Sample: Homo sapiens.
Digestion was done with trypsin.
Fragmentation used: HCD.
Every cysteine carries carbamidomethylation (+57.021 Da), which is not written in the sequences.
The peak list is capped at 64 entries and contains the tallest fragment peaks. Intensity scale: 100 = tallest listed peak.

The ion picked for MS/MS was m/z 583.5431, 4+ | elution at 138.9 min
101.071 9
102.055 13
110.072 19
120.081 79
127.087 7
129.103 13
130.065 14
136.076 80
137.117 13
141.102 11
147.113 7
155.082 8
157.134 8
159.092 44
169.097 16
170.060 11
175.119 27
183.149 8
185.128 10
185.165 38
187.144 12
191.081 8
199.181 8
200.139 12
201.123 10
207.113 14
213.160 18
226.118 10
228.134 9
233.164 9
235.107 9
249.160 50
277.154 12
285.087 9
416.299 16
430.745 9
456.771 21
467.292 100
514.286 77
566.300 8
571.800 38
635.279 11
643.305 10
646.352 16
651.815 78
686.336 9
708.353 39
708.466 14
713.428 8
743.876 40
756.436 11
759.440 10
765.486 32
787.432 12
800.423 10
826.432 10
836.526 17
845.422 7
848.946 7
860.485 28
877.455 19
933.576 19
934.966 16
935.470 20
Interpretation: IYWDGPLALCN(deam)DRPNKLER - near certain, 99%
Monoisotopic mass: 2330.1478 Da; Error: -1.9 ppm; Intensity explained: 50%; Bonds covered: 13 of 18; From protein: Interferon regulatory factor 4 (IRF4, Q15306); Protein positions: 334-352; Taxon: Homo sapiens; Order taken from the database: I1-Y2, P14-E18
Assignments: 136.076 = Y immonium, 651.815 = y10²⁺, 514.286 = y8²⁺, 249.160 = a2, 159.092 = W immonium, 743.876 = y12²⁺, 708.353 = y11²⁺, 571.800 = y9²⁺, 175.119 = y1, 456.771 = y7²⁺, 935.470 = y16²⁺ iso1, 877.455 = y15²⁺, 934.966 = y16²⁺, 102.055 = E immonium, 277.154 = b2, 756.436 = y6, 635.279 = b5, 185.128 = int(LA), 643.305 = y10-NH3²⁺, 800.423 = y13²⁺, 157.134 = int(LA-CO), 155.082 = int(GP), 566.300 = y14³⁺, 845.422 = b7, 127.087 = int(GP-CO), 848.946 = y14²⁺